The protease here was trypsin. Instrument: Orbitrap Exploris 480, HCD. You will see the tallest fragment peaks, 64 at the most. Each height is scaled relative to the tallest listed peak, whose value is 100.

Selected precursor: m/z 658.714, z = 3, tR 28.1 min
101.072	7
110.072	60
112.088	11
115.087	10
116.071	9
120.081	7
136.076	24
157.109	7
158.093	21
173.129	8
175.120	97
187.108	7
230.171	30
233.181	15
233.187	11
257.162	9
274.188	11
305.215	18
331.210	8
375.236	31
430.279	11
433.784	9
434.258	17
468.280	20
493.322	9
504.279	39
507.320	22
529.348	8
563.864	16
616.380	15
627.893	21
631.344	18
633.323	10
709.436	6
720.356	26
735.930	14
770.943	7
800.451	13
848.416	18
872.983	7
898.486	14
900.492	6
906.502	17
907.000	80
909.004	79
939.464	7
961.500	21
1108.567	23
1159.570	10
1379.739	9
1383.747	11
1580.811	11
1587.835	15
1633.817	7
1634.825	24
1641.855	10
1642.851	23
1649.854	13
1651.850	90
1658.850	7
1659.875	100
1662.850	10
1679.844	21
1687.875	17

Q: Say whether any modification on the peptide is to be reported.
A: Yes, it bears a TMTpro tag on the N-terminus and a TMTpro tag on K2.

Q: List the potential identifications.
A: (+304.21)-EK(+304.21)FLQSEETVR (confident)

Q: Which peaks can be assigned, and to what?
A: 175.120 [y1 +R]; 274.188 [y2 +V]; 375.236 [y3 +T]; 504.279 [y4 +E]; 633.323 [y5 +E]; 720.356 [y6 +S]; 848.416 [y7 +Q]; 961.500 [y8 +L]; 1108.567 [y9 +F]; 770.943 [y10²⁺ +K(+304.21)]; 434.258 [b1 +(+304.21)-E]; 433.784 [b2²⁺ +K(+304.21)]; 507.320 [b3²⁺ +F]; 563.864 [b4²⁺ +L]; 627.893 [b5²⁺ +Q]; 735.930 [b7²⁺ +SE]; 800.451 [b8²⁺ +E]; 157.109 [y1-H2O]; 158.093 [y1-NH3]; 257.162 [y2-NH3]; 101.072 [Imm-Q]; 112.088 [Imm-R-NH3]; 120.081 [Imm-F]; 305.215 [whole tag]

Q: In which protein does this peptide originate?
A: Seminal vesicle secretory protein 4 (Svs4, P18419), residues 26 to 36.